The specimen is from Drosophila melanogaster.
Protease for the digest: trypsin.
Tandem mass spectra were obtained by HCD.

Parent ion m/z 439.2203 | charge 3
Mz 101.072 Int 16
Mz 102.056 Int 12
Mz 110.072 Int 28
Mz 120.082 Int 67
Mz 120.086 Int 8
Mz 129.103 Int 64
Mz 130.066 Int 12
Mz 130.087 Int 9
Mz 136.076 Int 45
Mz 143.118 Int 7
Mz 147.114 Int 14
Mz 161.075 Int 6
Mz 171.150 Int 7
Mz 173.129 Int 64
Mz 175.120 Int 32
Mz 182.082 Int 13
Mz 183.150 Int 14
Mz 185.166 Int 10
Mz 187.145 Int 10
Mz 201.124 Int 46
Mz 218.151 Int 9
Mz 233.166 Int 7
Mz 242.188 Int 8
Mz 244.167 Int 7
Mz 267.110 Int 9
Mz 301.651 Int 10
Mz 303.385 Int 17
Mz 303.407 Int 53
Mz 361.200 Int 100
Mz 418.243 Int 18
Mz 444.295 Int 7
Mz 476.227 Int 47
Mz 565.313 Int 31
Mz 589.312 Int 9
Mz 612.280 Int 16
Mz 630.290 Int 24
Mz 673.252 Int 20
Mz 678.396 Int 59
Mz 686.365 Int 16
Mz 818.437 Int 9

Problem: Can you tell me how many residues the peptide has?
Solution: 10 amino acid residues.

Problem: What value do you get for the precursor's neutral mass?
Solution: A neutral mass of 1314.639 Da follows from (m/z − 1.00728) × 3.

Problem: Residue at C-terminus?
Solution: Arginine, i.e. R.

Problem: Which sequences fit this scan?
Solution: LEHSYPIDWR 0.99

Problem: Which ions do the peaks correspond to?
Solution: 102.056: E immonium; 110.072: H immonium; 136.076: Y immonium; 175.120: y1; 361.200: y2; 476.227: y3; 589.312: y4; 612.280: b5-18; 630.290: b5; 686.365: y5

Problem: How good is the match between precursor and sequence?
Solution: m/z (calc) = 439.2192; error = +2.6 ppm.

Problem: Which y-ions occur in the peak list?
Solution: y1, y2, y3, y4 and y5.

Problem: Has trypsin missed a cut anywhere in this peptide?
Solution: No.

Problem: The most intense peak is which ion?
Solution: That peak, m/z 361.200, is y2: the last 2 residues (WR), charge 1+.